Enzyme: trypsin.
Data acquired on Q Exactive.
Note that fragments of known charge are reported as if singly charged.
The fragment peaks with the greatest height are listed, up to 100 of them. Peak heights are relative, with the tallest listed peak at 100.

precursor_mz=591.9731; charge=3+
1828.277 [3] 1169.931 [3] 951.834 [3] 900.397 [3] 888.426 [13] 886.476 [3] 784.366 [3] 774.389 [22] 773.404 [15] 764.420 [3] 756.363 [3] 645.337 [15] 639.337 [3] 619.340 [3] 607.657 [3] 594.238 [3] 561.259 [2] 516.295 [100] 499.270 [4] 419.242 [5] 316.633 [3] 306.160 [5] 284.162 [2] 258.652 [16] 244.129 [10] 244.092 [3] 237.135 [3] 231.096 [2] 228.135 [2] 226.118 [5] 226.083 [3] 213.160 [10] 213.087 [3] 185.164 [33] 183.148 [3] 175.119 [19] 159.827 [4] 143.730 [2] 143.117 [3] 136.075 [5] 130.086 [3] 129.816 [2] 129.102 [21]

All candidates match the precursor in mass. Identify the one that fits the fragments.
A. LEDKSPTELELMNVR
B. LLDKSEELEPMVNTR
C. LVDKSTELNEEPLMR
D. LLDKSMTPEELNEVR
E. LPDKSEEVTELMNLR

Choice C, LVDKSTELNEEPLMR.

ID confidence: 99%
Interpreted peaks:
y1 175.119
a2 185.164
int TE-H2O 213.087
b2 213.160
int NE-H2O 226.083
int LN 228.135
int TE 231.096
int NE 244.092
int DK 244.129
y4^2 258.652
y2 306.160
y3 419.242
y4-NH3 499.270
y4 516.295
y5 645.337
b7 773.404
y6 774.389
b8 886.476
y7 888.426